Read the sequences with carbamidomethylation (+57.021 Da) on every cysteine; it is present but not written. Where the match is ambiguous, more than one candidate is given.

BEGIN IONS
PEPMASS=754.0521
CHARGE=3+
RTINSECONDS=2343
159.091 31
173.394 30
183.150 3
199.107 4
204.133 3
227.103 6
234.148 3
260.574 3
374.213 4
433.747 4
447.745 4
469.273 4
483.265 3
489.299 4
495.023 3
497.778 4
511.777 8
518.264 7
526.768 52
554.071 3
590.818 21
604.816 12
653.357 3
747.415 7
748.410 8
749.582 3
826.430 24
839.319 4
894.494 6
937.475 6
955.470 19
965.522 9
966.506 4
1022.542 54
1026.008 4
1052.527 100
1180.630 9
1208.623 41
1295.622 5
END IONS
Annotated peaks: {"159.091": "imm(W)", "183.150": "a2", "199.107": "internal PE-CO", "204.133": "y2", "227.103": "internal PE", "374.213": "b8++", "447.745": "b9++", "483.265": "b10++", "489.299": "y5", "511.777": "b11++", "526.768": "y10++", "604.816": "b12++", "747.415": "b8", "826.430": "y8", "894.494": "b9", "955.470": "y9", "965.522": "b10", "1022.542": "b11", "1052.527": "y10", "1180.630": "a12", "1208.623": "b12", "1295.622": "y12"}
Assignment: PLGTAHGIFAGWPESSYTLAGK (90%)
Modifications: none
Elemental formula: C105H154N26O30
Precursor error: +0.9 ppm
Bonds covered: 9 of 21
Protein match: Penicillin-binding protein PbpB (pbpB1, A0A0D8FXR8)
Protein positions: 553-574
Species: Ferrimicrobium acidiphilum
Measured neutral mass: 2259.134 Da
Cleavage: one end was not made by the enzyme
Order taken from the database: P1-I8, S15-Y17, T18-A20, G21-K22

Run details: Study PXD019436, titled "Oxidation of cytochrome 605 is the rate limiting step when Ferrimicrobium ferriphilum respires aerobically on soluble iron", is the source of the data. Biological source: Ferrimicrobium acidiphilum DSM 19497. The sample: run type: fraction series; strain: DSM 19497; material: cells; fraction: basic reverse phase fraction 04. The enzyme used for digestion was trypsin. The spectra come from Orbitrap Fusion, and fragmentation was by HCD.